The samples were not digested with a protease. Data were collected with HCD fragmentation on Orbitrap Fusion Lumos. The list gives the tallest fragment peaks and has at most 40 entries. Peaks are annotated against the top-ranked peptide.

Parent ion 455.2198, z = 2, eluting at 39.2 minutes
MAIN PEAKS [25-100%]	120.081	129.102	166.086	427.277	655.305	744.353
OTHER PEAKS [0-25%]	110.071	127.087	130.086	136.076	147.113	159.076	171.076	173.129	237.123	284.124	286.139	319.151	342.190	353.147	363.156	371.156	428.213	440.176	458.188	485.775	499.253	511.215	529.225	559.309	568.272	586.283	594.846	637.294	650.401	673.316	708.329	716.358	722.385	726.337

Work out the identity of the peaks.
166.086: y1; 237.123: y2; 428.213: b4; 499.253: b5; 586.283: b6; 673.316: b7; 744.353: b8; 568.272: b6-H2O; 655.305: b7-H2O; 726.337: b8-H2O; 716.358: a8; 159.076: int. AS; 284.124: int. PDA; 371.156: int. SPDA; 458.188: int. PDASS; 529.225: int. PDASSA; 120.081: imm. F

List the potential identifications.
KSPDASSAF [0.99]

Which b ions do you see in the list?
b4, b5, b6, b7 and b8.

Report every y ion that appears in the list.
y1 and y2.

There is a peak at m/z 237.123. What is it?
Ion y2 is the peak at m/z 237.123: the last 2 residues (AF), charge 1+.

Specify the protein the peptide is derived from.
mRNA export factor GLE1 (GLE1, Q53GS7), residues 87 to 95.